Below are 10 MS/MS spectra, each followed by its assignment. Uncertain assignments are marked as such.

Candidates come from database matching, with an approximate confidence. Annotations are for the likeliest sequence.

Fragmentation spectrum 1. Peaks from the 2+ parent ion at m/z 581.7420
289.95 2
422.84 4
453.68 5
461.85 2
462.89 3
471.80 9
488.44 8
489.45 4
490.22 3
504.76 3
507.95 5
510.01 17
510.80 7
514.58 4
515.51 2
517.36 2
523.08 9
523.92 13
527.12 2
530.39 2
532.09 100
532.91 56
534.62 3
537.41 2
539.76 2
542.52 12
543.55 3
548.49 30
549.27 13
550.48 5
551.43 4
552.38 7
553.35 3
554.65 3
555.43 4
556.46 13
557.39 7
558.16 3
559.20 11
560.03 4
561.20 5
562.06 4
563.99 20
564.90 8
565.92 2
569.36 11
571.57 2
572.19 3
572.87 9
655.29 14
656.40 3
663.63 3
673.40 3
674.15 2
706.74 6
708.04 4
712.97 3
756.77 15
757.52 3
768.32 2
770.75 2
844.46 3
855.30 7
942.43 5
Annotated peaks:
- 488.44: y4
- 655.29: y5 +S[Phospho]
- 768.32: y6 +L
- 855.30: y7 +S
- 942.43: y8 +S
- 471.80: y8++
- 757.52: y7-H3PO4
- 844.46: y8-H3PO4
- 674.15: b7-H3PO4
- 572.87: prec-H2O++
- 489.45: y4 iso1
- 656.40: y5 iso1
Best hit: GYSSLS[Phospho]PSER
Confidence: 95%
Formula: C45H72N13O21P | Measured neutral mass: 1161.469 Da

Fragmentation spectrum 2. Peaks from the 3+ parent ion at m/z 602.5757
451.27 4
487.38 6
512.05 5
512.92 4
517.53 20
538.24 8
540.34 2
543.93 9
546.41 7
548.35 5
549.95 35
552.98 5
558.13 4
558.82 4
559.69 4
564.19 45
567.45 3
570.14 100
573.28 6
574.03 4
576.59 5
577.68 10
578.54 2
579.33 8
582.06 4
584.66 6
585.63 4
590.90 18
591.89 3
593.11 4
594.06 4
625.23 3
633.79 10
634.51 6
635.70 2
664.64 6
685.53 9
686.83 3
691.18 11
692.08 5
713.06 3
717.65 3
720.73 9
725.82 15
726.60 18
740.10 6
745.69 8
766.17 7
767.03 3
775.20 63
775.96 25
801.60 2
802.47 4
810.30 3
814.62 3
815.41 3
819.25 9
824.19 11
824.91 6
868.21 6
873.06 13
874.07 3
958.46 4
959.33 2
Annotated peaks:
- 538.24: y4
- 685.53: y5 +F
- 958.46: y8 +GSE
- 633.79: y11++ +NGH
- 691.18: y12++ +D
- 775.20: y13++ +S[Phospho]
- 824.19: y14++ +V
- 549.95: y14+++
- 725.82: y13-H3PO4++
- 570.14: prec-H3PO4+++
- 959.33: y8 iso1
Best hit: ASVS[Phospho]DNGHGSEFSFER
Confidence: 95%
Formula: C72H105N22O31P | Measured neutral mass: 1804.705 Da

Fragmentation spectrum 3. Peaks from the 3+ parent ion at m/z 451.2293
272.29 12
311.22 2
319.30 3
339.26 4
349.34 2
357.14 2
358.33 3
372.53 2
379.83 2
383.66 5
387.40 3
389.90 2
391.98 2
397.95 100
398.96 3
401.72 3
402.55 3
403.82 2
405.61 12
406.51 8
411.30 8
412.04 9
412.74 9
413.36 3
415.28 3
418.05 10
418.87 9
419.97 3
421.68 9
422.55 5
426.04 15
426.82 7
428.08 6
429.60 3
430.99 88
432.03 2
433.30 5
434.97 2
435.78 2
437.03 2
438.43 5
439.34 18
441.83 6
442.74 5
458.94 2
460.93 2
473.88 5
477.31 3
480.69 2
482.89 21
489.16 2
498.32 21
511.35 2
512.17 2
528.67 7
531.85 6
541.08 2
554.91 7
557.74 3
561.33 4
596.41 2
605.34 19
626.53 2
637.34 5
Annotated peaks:
- 272.29: y2 +PR
- 439.34: y3 +S[Phospho]
- 637.34: y5 +PT
- 498.32: y8++ +TTR
- 605.34: y10++ +TI
Best hit: AATITTRPTS[Phospho]PR
Confidence: 95%
Formula: C53H95N18O21P | Measured neutral mass: 1350.666 Da

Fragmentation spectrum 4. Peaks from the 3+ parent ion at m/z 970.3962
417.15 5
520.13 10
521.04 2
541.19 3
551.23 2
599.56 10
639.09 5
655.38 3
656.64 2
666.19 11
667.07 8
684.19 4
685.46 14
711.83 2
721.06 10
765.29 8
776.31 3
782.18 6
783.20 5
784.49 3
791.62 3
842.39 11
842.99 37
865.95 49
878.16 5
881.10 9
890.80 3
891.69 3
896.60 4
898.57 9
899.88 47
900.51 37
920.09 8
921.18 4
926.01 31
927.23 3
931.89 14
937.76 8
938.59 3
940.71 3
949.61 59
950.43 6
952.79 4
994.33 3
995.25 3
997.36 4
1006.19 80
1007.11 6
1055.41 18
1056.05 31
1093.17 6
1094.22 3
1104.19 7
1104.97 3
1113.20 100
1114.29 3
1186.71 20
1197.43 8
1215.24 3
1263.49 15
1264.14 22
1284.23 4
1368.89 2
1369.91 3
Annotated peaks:
- 655.38: y5
- 599.56: y9++
- 721.06: y12++ +AGD
- 842.39: y14++ +NE
- 899.88: y15++ +D
- 949.61: y16++ +V
- 1006.19: y17++ +L
- 1055.41: y18++ +V
- 1113.20: y19++ +D
- 1186.71: y20++ +F
- 1215.24: y21++ +G
- 1263.49: y22++ +P
- 898.57: y23+++ +S[Phospho]
- 900.51: b17++
- 865.95: y23-H3PO4+++
- 520.13: b5-H2O
- 782.18: b7-H2O
- 994.33: b9-H2O
- 685.46: y11++ or b6
- 937.76: prec-H3PO4+++
- 521.04: b5-H2O iso1
Best hit: ESS[Phospho]PGFDVLVDNEAGDSEYYHVEDR
Confidence: 75%
Lower-ranked matches: ES[Phospho]SPGFDVLVDNEAGDSEYYHVEDR (20%)
Measured neutral mass: 2908.167 Da

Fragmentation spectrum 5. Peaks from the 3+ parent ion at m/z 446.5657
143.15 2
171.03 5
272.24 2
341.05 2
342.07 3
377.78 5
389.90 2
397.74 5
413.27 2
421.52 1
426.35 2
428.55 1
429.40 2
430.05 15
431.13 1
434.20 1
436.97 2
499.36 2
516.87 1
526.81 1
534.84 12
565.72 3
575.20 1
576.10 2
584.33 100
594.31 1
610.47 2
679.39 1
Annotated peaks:
- 499.36: y8++
- 534.84: y9++ +A
- 584.33: y10++ +V
- 143.15: a2
Best hit: AVVASITKES[Phospho]PR
Confidence: 70%
Lower-ranked matches: AVVAS[Phospho]ITKESPR (10%); AVVASIT[Phospho]KESPR (5%)
Measured neutral mass: 1336.675 Da

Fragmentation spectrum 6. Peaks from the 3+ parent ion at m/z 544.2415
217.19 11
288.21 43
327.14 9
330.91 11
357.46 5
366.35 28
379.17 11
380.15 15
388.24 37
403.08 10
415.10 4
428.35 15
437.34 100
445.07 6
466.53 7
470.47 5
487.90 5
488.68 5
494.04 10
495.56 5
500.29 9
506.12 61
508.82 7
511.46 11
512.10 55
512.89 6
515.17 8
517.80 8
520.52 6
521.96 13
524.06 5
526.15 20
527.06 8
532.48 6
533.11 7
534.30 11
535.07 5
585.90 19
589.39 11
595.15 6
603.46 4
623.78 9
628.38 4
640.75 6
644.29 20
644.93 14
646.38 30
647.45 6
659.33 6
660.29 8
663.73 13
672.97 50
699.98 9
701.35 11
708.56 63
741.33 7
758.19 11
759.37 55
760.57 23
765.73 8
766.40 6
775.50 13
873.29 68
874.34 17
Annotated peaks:
- 500.29: y4
- 217.19: b2 +TD
- 403.08: b3 +W
- 646.38: b5 +DK
- 775.50: b6 +E
- 388.24: b6++
- 379.17: y6++ or b6-H2O++
- 647.45: b5 iso1
Best hit: TDWDKEVEKASS[Phospho]R
Confidence: 65%
Lower-ranked matches: TDWDKEVEKAS[Phospho]SR (35%)
Measured neutral mass: 1629.703 Da

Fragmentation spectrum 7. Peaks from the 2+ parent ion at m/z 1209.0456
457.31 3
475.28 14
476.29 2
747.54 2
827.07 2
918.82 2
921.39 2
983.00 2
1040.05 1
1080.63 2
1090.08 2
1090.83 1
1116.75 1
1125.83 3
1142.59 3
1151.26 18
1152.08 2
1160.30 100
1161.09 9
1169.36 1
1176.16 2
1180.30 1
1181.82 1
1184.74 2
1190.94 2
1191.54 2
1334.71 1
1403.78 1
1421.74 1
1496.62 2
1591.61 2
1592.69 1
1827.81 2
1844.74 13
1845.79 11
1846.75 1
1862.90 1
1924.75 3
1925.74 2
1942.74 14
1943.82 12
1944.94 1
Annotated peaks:
- 475.28: y5
- 921.39: y9
- 983.00: y19++
- 1125.83: y22++ +ATI
- 1496.62: b14
- 1827.81: b17 +PFS
- 1942.74: b18 +D
- 457.31: y5-H2O
- 1844.74: b18-H3PO4
- 1924.75: b18-H2O
- 1160.30: prec-H3PO4++
- 476.29: y5 iso1
- 1845.79: b18-H3PO4 iso1
- 1943.82: b18 iso1
Best hit: S[Phospho]ATIEEDVASISGRPFSDPGSSK
Confidence: 90%
Lower-ranked matches: SAT[Phospho]IEEDVASISGRPFSDPGSSK (10%)
Formula: C98H158N27O42P | Measured neutral mass: 2416.077 Da

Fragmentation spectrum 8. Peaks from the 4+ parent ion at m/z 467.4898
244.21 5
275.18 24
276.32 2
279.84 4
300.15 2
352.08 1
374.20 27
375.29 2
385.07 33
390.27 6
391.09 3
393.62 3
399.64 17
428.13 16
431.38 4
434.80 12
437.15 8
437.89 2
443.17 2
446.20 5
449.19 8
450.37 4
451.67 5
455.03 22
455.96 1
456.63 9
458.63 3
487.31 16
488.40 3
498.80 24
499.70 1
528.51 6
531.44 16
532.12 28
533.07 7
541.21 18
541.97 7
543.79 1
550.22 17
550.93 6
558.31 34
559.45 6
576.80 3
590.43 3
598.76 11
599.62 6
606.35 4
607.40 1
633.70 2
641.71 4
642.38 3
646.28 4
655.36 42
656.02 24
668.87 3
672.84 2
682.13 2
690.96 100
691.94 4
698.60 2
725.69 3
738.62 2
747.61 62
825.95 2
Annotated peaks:
- 275.18: y3 +GAK
- 374.20: y4 +V
- 487.31: y5 +L
- 558.31: y6 +A
- 385.07: y8++ +PL
- 598.76: b9++
- 399.64: b9+++
- 655.36: b10++ +L
- 690.96: b11++ +A
- 747.61: b12++ +L
- 498.80: b12+++
- 606.35: b10-H3PO4++
- 641.71: b11-H3PO4++
- 541.21: b8-H2O++ or y6-NH3
- 550.22: b8++ or b9-H3PO4++
- 375.29: y4 iso1
- 488.40: y5 iso1
- 559.45: y6 iso1
Best hit: RHRTLS[Phospho]S[Phospho]TPLALVGAK
Confidence: 35%
Lower-ranked matches: RHRT[Phospho]LS[Phospho]STPLALVGAK (20%); RHRTLS[Phospho]ST[Phospho]PLALVGAK (15%); RHRTLSS[Phospho]T[Phospho]PLALVGAK (10%); none of these (20%)
Measured neutral mass: 1865.930 Da

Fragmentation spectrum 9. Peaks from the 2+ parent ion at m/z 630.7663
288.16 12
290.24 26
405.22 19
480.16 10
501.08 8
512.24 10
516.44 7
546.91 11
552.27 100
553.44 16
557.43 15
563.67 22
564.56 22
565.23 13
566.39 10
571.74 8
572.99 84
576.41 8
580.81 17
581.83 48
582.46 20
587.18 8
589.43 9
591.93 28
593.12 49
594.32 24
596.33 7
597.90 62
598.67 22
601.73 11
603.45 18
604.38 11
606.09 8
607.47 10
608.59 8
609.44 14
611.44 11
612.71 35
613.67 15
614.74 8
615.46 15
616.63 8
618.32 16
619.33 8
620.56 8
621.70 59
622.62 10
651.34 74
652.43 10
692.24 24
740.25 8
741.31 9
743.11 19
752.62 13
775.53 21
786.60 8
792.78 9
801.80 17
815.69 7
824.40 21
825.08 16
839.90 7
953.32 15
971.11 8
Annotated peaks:
- 290.24: y2 +DR
- 405.22: y3 +D
- 552.27: y4 +F
- 651.34: y5 +V
- 480.16: b5-NH3
- 512.24: b6-H3PO4
- 611.44: b7-H3PO4
- 692.24: b7-NH3
- 953.32: b9-H2O
- 581.83: prec-H3PO4++
- 621.70: prec-H2O++
- 553.44: y4 iso1
- 652.43: y5 iso1
Best hit: QGS[Phospho]SGIVFDDR
Confidence: 55%
Lower-ranked matches: QGSS[Phospho]GIVFDDR (45%)
Measured neutral mass: 1259.518 Da

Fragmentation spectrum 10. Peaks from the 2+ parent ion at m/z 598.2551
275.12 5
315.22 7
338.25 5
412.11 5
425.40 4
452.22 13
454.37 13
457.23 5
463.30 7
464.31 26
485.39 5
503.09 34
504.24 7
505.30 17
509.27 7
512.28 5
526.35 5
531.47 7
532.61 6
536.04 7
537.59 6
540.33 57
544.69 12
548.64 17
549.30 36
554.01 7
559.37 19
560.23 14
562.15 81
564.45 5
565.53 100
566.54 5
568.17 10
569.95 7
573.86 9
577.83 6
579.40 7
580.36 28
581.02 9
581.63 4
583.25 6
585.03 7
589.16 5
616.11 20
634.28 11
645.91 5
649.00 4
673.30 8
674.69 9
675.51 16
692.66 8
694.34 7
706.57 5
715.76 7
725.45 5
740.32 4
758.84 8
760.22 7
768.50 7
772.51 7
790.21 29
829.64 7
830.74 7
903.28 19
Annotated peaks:
- 505.30: y3 +S[Phospho]YR
- 562.15: y4 +G
- 790.21: y6 +DL
- 903.28: y7 +I
- 452.22: y7++
- 634.28: b5
- 464.31: y4-H3PO4
- 275.12: b2-H2O
- 503.09: b4-H2O
- 673.30: b6-H2O
- 760.22: b7-H3PO4
- 549.30: prec-H3PO4++
- 504.24: b4-H2O iso1
Best hit: EYIDLGS[Phospho]YR
Confidence: 85%
Lower-ranked matches: EYIDLGSY[Phospho]R (10%)
Formula: C50H75N12O20P | Measured neutral mass: 1194.496 Da

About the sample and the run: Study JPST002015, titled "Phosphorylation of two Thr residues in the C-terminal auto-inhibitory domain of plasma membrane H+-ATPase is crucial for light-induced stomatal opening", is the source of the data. Biological source: Arabidopsis thaliana. Enzymatic digestion was performed using trypsin. Acquisition instrument: LTQ Orbitrap. Fragment m/z values are accurate only to about 0.5.